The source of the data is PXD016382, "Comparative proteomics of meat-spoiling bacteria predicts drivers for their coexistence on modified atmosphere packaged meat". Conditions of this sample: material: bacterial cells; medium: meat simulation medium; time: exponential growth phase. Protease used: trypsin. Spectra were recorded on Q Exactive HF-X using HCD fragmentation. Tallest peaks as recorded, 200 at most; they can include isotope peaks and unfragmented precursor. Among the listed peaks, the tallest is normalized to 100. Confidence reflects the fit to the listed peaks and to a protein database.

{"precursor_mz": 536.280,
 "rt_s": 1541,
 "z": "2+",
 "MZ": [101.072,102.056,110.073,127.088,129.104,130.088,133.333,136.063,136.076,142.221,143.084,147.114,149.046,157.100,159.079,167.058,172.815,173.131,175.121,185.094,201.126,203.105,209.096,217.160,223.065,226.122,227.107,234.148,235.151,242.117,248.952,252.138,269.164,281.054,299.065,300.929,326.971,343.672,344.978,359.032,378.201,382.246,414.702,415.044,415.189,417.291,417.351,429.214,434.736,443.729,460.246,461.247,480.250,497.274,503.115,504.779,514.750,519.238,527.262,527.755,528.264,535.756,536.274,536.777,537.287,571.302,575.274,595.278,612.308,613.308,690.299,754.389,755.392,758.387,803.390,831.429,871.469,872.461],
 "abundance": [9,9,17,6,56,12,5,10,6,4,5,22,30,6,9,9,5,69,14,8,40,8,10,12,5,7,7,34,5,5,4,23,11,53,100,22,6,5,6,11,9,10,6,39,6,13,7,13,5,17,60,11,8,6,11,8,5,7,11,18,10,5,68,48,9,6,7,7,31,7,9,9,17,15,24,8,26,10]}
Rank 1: [Delta:H(2)C(2)]-NKIDDPESK
How sure: probable, 85%
Alternatives: none of these (unlikely, 15%)
Mods: an acetaldehyde adduct on the N-terminus | Theoretical neutral mass: 1070.5244 Da | Cleavages seen: 6 of 8 | Protein match: Response regulator transcription factor (KII88_01645, A0AB35FXG9) | Protein positions: 205-213 | Organism: Leuconostoc gelidum | Stretches of unproven order: N1-K2, P6-E7
Annotation: y1 (147.114), y2 (234.148), y4 (460.246), y5 (575.274), y6 (690.299), y7 (803.390), b2 (269.164), b3 (382.246), b4 (497.274), b5 (612.308), y1-H2O (129.104), y1-NH3 (130.088), b2-NH3 (252.138), b4-NH3 (480.250), b5-NH3 (595.278), parent-H2O²⁺ (527.262), parent-NH3²⁺ (527.755), parent²⁺ (536.274), E immonium (102.056), y2 13C (235.151), y4 13C (461.247), parent²⁺ 13C (536.777), b5 13C (613.308)